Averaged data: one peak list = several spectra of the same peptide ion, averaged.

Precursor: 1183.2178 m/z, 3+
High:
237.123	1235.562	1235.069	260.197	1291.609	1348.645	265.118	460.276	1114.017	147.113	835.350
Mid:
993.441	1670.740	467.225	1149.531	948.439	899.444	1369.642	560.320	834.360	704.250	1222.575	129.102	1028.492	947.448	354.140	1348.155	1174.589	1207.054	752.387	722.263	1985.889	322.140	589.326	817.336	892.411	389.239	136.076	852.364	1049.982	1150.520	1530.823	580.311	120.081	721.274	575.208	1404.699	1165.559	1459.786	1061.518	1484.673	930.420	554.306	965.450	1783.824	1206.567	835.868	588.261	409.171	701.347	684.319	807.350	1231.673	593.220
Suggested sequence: TYGSNSELLLGN(deam)AGAISDLGEDFGHEFYEAELK - 95% / TYGSN(deam)SELLLGNAGAISDLGEDFGHEFYEAELK - 5%
PTMs: deamidation on N12 | Calculated mass: 3546.6315 Da | Bond coverage: 26 of 32 | Order not fixed by the main ion series: T1-Y2, N5-L8, G14-A15, S17-D18
Interpreted peaks, assuming the first:
y1	147.113
y2	260.197
y3	389.239
y4	460.276
y5	589.326
y6	752.387
y7	899.444
y8	1028.492
y9	1165.559
y10	1222.575
y11	1369.642
y12	1484.673
y13^2	807.350
y14	1670.740
y14^2	835.868
y15	1783.824
y15^2	892.411
y17	1985.889
y17^2	993.441
y18^2	1049.982
y20^2	1114.017
y21^2	1149.531
y22^2	1207.054
y23^2	1235.562
y25^2	1348.645
b2	265.118
b3	322.140
b4	409.171
b8	852.364
b9	965.450
y1-H2O	129.102
b6-NH3	593.220
b7-H2O	721.274
b7-NH3	722.263
b8-H2O	834.360
b8-NH3	835.350
b9-H2O	947.448
b9-NH3	948.439
b10-NH3	1061.518
a2	237.123
immonium F	120.081
immonium Y	136.076

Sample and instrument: Sample from Escherichia coli. Fragmentation | HCD.